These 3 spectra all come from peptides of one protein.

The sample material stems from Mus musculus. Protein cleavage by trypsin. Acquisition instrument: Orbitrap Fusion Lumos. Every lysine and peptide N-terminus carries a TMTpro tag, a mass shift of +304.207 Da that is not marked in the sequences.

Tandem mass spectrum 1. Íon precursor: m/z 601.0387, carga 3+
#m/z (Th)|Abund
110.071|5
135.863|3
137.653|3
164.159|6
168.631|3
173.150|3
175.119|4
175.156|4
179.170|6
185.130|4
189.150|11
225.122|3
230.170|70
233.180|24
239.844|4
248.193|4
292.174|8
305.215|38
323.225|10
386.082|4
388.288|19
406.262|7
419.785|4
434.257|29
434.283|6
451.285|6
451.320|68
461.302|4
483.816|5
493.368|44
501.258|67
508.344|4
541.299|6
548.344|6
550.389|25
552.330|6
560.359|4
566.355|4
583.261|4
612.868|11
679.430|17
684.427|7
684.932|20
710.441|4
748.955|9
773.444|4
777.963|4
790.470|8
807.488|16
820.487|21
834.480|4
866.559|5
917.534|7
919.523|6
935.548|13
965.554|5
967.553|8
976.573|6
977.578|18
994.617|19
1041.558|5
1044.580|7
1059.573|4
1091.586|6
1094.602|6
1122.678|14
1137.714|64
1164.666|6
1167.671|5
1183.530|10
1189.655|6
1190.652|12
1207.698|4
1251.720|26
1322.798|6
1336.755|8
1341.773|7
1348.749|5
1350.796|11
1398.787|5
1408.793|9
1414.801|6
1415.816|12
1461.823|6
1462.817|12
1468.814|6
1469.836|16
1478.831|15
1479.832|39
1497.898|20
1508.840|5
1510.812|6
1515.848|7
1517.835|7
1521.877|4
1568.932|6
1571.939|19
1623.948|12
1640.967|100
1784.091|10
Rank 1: EKQQEVK (99%)
Peak assignments:
- intact tag, 305.215
- a1, 406.262
- b1, 434.257
- y1, 451.320
- y2, 550.389
- y3, 679.430
- y6(2+), 684.427
- y4-NH3, 790.470
- y4, 807.488
- b2, 866.559
- y5-H2O, 917.534
- y5, 935.548
- b3, 994.617
- b4, 1122.678
- b5, 1251.720
- a6, 1322.798
- b6, 1350.796

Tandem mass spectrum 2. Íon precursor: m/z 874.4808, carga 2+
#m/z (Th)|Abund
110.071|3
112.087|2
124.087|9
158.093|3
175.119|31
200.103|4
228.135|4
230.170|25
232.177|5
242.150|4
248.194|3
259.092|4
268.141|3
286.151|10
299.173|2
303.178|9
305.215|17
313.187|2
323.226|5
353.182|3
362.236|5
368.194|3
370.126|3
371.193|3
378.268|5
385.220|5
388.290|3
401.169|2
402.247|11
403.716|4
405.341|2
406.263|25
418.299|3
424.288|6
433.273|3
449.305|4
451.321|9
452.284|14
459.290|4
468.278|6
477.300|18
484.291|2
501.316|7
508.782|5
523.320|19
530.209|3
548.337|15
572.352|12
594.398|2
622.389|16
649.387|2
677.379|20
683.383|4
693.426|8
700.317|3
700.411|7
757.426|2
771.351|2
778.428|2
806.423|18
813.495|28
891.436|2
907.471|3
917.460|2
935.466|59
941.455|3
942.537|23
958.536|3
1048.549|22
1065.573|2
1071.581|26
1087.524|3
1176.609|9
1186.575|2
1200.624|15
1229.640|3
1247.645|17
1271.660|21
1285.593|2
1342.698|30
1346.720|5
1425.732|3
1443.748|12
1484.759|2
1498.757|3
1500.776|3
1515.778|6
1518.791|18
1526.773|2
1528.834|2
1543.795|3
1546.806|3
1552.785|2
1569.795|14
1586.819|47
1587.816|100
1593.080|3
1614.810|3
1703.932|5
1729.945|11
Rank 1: TAAEEELQAVVQR (99%)
Peak assignments:
- imm. R-NH3, 112.087
- y1-NH3, 158.093
- y1, 175.119
- internal QA, 200.103
- internal VQ, 228.135
- internal LQ, 242.150
- internal EE, 259.092
- y2-NH3, 286.151
- internal QAV, 299.173
- y2, 303.178
- intact tag, 305.215
- internal LQA, 313.187
- internal ELQ-H2O, 353.182
- internal ELQ, 371.193
- a1, 378.268
- y3-NH3, 385.220
- internal AAEE, 401.169
- y3, 402.247
- b1, 406.263
- a2, 449.305
- b2-H2O, 459.290
- b2, 477.300
- y4-NH3, 484.291
- y4, 501.316
- b3, 548.337
- y5, 572.352
- a4, 649.387
- b4, 677.379
- y6-NH3, 683.383
- y6, 700.411
- a5, 778.428
- b5, 806.423
- y7, 813.495
- a6, 907.471
- b6-H2O, 917.460
- b6, 935.466
- y8, 942.537
- b7, 1048.549
- y9, 1071.581
- b8, 1176.609
- y10, 1200.624
- b9-H2O, 1229.640
- b9, 1247.645
- y11, 1271.660
- y12, 1342.698
- b10, 1346.720

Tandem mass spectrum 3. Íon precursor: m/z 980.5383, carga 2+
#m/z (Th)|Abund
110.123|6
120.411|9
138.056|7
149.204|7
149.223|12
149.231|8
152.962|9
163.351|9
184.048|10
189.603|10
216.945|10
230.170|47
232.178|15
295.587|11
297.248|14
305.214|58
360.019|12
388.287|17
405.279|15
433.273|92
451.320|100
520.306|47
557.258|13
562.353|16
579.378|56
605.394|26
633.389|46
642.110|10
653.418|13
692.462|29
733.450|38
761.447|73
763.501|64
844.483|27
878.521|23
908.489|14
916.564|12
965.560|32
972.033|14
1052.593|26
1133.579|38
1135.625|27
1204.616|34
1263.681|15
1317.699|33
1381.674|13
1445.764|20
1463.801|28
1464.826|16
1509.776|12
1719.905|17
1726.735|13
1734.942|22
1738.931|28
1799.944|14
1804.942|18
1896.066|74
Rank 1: QSLQM(+15.99)SSDALQK (99%)
Peak assignments:
- intact tag, 305.214
- a1, 405.279
- b1, 433.273
- y1, 451.320
- b2, 520.306
- y2-NH3, 562.353
- y2, 579.378
- a3, 605.394
- b3, 633.389
- y3, 692.462
- a4, 733.450
- b4, 761.447
- y4, 763.501
- b5-CH4SO, 844.483
- y5, 878.521
- b5, 908.489
- y6, 965.560
- prec-NH3(2+), 972.033
- y7, 1052.593
- b8-CH4SO, 1133.579
- y8-CH4SO, 1135.625
- b9-CH4SO, 1204.616
- y9-CH4SO, 1263.681
- b10-CH4SO, 1317.699
- b11-CH4SO, 1445.764
- y11-CH4SO, 1463.801

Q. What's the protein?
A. Golgb1 protein (Golgb1, B2RWW2).